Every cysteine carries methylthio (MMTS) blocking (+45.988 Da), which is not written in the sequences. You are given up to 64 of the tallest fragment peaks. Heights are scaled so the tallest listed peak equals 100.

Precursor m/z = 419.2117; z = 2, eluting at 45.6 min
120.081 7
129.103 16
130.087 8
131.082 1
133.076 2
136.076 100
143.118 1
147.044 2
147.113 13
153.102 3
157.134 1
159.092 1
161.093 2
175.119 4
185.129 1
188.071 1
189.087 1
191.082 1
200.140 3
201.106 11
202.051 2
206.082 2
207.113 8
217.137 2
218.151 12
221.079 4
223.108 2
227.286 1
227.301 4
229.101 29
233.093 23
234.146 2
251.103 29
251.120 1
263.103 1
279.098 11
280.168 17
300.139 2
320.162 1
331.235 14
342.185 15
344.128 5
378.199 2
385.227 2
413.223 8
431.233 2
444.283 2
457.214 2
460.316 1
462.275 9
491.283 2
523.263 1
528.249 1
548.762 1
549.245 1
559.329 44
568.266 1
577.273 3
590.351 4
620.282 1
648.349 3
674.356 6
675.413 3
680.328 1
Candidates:
  YDPMIAK, very strong, 99%
Modifications: none | Elemental formula: C38H60N8O11S | Monoisotopic mass: 836.4102 Da | Error: -1.6 ppm | Matched intensity: 76% | Cleavages seen: 6 of 6 | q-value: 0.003 | Termini: one end was not made by the enzyme
Peaks accounted for: Y immonium at 136.076 | y5 at 559.329 | internal PM at 229.101 | a2 at 251.103 | y5^2+ at 280.168 | y1-H2O at 129.103 | internal PMI at 342.185 | y3 at 331.235 | y1 at 147.113 | y2 at 218.151 | b2 at 279.098 | internal PM-CO at 201.106 | y4 at 462.275 | y1-NH3 at 130.087 | internal PMIA at 413.223 | y6 at 674.356 | internal DPM at 344.128 | y2-H2O at 200.140 | internal DPMI at 457.214 | b5 at 620.282 | internal IA at 185.129 | internal IA-CO at 157.134

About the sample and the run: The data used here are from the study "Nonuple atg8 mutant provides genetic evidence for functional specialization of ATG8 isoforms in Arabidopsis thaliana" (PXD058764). The specimen is from Arabidopsis thaliana. Recorded for this sample: strain: Col-0; material: seedlings, 7-day-old; extract: streptavidin pull-down of biotinylated proteins, on-bead trypsin digest. Protease used: trypsin. Instrument: Orbitrap Exploris 480, HCD.